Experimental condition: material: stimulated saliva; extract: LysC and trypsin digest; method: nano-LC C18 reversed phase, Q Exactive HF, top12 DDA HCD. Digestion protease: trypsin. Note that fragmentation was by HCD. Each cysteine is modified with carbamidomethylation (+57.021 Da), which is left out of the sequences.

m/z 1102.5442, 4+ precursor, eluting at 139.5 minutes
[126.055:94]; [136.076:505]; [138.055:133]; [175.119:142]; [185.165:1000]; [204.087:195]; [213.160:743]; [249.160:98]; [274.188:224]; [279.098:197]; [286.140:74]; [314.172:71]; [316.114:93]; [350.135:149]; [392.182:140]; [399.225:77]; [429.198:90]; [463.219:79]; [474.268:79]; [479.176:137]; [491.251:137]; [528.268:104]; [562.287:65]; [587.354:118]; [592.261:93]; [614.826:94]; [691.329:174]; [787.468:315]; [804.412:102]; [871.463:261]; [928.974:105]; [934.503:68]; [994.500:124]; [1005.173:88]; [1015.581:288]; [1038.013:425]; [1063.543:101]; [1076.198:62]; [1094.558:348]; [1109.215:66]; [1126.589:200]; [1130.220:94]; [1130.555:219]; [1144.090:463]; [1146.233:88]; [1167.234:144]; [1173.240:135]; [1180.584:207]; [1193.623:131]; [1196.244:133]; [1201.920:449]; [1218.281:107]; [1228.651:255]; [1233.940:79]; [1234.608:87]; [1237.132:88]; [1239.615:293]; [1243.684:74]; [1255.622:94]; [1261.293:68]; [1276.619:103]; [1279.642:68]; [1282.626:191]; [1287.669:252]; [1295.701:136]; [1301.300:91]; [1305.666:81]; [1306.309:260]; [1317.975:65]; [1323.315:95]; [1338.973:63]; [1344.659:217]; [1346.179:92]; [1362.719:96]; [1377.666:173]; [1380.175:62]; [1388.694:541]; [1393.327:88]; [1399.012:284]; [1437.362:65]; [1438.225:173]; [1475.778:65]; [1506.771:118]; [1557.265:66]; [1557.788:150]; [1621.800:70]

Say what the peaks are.
175.119  y1+
274.188  y2+
474.268  y4+
587.354  y5+
787.468  y7+
1015.581  y9+
1243.684  y11+
871.463  y15++
928.974  y16++
994.500  y17++
1038.013  y18++
1094.558  y19++
1144.090  y20++
1193.623  y21++
1237.132  y22++
1287.669  y23++
1388.694  y25++
1438.225  y26++
1506.771  y27++
1130.220  y30+++
1201.920  y32+++
1239.615  y33+++
1282.626  y34+++
1306.309  y35+++
1344.659  y36+++
1399.012  y37+++
213.160  b2+
491.251  b4+
562.287  b5+
691.329  b6+
804.412  b7+
1380.175  y25-NH3++
185.165  a2+
279.098  int YD
314.172  int AEL
316.114  int DAE
350.135  int YDA
392.182  int LYD
429.198  int DAEL
463.219  int LYDA
479.176  int YDAE
136.076  Y immonium
1130.555  y30+++ isotope

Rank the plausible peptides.
VLYDAELSQM[Oxidation]QTHVSDTSVVLSMDNNRNLDLDSIIAEVR (prob. 99%)

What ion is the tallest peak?
The ion a2+ gives the peak at m/z 185.165; it corresponds to the first 2 residues (VL), charge 1+, minus CO.